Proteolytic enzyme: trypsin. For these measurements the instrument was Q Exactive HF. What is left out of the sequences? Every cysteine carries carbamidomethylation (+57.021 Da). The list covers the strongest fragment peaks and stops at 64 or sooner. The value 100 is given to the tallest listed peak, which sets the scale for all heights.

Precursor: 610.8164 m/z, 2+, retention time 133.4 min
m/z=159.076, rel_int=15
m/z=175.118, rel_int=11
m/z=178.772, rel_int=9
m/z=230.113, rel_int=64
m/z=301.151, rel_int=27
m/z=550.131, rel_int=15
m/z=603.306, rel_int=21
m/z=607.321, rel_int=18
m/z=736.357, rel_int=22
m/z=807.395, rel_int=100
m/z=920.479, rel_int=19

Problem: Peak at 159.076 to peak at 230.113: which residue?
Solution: Taking the difference yields 71.037, in agreement with alanine (A), residue mass 71.037.

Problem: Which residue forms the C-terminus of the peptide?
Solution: R, that is, arginine.

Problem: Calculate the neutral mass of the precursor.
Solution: 1219.618 Da, the result of (m/z minus 1.00728) times 2.

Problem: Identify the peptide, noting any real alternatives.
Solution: TGAAIAEFVEGR
Match confidence: 99%

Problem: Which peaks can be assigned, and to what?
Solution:
807.395,y7
230.113,b3
301.151,b4
736.357,y6
920.479,y8
607.321,y5
159.076,b2
175.118,y1

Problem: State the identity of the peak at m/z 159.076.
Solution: m/z 159.076 represents b2, namely the first 2 residues (TG), charge 1+.

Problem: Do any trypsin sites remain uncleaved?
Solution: No missed sites.